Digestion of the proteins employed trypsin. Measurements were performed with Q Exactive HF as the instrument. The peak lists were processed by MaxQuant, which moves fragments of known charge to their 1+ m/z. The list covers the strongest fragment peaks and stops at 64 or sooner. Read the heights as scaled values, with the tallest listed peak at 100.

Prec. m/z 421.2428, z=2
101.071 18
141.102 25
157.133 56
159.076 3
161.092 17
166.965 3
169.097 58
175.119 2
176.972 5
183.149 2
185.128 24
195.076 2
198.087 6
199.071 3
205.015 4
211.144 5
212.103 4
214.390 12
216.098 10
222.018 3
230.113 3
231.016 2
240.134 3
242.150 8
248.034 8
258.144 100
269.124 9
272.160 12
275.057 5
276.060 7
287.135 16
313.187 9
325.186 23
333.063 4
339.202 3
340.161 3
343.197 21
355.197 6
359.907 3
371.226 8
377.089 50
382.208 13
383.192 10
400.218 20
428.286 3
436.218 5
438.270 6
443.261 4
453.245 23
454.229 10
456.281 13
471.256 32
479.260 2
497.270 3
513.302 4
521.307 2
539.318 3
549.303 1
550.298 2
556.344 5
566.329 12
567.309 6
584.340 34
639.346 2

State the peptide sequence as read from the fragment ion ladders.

The precursor m/z of 421.2428 at charge 2+ translates to a neutral mass of 840.471 Da.

Reading from the C-terminal end, the y series starts at water plus a proton (19.018):
y2 161.092: +142.074 = a gap consistent with A + A
y3 258.144: +97.052 = P
y4 371.226: +113.082 = L/I
Intact peptide (MH+) less the final y ion: 470.25 = a gap that this step does not resolve

b ladder as read from the N-terminus, with a proton (1.007) as the base:
b2 185.128: +184.121 = possibly A + L/I
b3 313.187: +128.059 = Q
b4 400.218: +87.031 = S
b5 471.256: +71.038 = A
b6 584.340: +113.084 = L/I
Remainder from the last b ion to MH+ minus water: 239.13 = a gap that this step does not resolve

The steps fix [184.121 Da]QSALP[142.074 Da], where a mass stands for residues that they leave open. Read L as L or I.

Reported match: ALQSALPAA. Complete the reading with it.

184.121 Da is AL, whose residues add up to 184.121.
142.074 Da is AA, whose residues add up to 142.074.
Total: 840.471 Da calculated, 840.471 Da from the precursor.

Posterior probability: 99%
Ions assigned:
161.092	y2
258.144	y3
371.226	y4
185.128	b2
313.187	b3
400.218	b4
471.256	b5
584.340	b6
240.134	y3-18
639.346	y7-18
382.208	b4-18
383.192	b4-17
453.245	b5-18
454.229	b5-17
566.329	b6-18
567.309	b6-17
157.133	a2
443.261	a5
556.344	a6
141.102	internal PA-28
159.076	internal SA
169.097	internal PA
183.149	internal LP-28
198.087	internal QS-18
211.144	internal LP
216.098	internal QS
242.150	internal LQ
269.124	internal QSA-18
272.160	internal SAL
287.135	internal QSA
101.071	imm Q